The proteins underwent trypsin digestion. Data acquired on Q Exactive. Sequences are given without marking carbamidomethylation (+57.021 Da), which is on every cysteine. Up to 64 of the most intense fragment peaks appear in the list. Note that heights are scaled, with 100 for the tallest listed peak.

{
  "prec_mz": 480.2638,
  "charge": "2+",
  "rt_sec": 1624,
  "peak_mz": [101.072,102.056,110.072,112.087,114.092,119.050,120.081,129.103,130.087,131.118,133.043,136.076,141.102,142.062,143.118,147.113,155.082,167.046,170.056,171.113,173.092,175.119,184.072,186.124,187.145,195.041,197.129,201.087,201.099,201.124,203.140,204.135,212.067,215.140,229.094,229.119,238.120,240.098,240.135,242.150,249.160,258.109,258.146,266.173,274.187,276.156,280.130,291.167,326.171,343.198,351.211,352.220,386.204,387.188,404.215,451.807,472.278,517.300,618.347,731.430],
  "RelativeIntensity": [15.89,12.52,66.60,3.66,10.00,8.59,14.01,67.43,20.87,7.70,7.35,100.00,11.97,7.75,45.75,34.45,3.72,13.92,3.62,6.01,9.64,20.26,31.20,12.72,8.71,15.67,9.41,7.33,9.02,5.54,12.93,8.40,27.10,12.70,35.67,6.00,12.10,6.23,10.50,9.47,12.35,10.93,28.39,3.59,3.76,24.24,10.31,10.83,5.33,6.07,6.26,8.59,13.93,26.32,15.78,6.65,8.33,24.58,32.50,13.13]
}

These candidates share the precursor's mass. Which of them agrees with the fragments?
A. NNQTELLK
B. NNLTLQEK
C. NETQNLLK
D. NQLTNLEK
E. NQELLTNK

B
Totals of matched b and y ions: 3 for A, 7 for B, 1 for C, 2 for D and 1 for E.

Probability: 99%
Fragment matches: 101.07 [imm(Q)], 102.06 [imm(E)], 129.10 [y(1)-H2O], 130.09 [y(1)-NH3], 147.11 [y(1)], 201.10 [a(2)], 212.07 [b(2)-NH3], 229.09 [b(2)], 258.15 [y(2)-H2O], 276.16 [y(2)], 343.20 [int(TLQ)], 386.20 [y(3)-H2O], 387.19 [y(3)-NH3], 404.22 [y(3)], 517.30 [y(4)], 618.35 [y(5)], 731.43 [y(6)]